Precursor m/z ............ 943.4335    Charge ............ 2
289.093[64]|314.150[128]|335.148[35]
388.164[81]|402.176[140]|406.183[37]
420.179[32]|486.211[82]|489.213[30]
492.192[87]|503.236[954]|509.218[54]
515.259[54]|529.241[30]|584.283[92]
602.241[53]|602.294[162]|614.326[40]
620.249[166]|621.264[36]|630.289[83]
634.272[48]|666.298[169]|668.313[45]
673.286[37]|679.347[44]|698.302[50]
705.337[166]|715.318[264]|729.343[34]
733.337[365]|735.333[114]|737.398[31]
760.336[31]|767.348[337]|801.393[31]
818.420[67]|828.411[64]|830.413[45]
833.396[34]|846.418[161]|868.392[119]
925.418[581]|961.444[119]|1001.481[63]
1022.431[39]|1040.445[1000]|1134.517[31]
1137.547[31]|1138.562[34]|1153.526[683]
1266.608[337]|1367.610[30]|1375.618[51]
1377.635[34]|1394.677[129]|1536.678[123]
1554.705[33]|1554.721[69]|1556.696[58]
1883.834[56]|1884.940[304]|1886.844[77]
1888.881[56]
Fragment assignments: y2 +C(cam)R 335.148, y3 +A 406.183, y4 +P 503.236, y5 +Y 666.298, y6 +T 767.348, y7 +T 868.392, y8 +G 925.418, y9 +D 1040.445, y10 +I 1153.526, y11 +L 1266.608, y12 +Q 1394.677, y13 +C(cam) 1554.705, b4 492.192, b5 +Q 620.249, b6 +L 733.337, b7 +I 846.418, b8 +D 961.444, y4-NH3 486.211, y9-H2O 1022.431, y12-NH3 1377.635, y13-H2O 1536.678, b3-H2O 314.150, b5-H2O 602.241, b6-H2O 715.318, b7-H2O 828.411, a6 705.337, a7 818.420, C(cam)Q internal 289.093, VC(cam)Q internal 388.164, C(cam)QL internal 402.176, TVC(cam)Q internal 489.213, C(cam)QLI internal 515.259
Call: MTVC(cam)QLIDGTTYPAC(cam)R, very strong
Modifications: carbamidomethylation on C4 and carbamidomethylation on C15
Monoisotopic mass: 1884.8532 Da
Taxon: Mus musculus
Order not shown by the fragments: M1-V3, C15-R16

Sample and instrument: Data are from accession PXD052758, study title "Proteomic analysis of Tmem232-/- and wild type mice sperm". Derived from Mus musculus. Sample conditions: material: sperm from caudal epididymis; time: 8 weeks old; multiplexed genotypes: Tmem232 knockout and wild type. Proteins were subjected to digestion with trypsin. Spectra were acquired on timsTOF Pro. These are deconvoluted peaks, so an ion of higher charge, the precursor included, can appear at its 1+ m/z.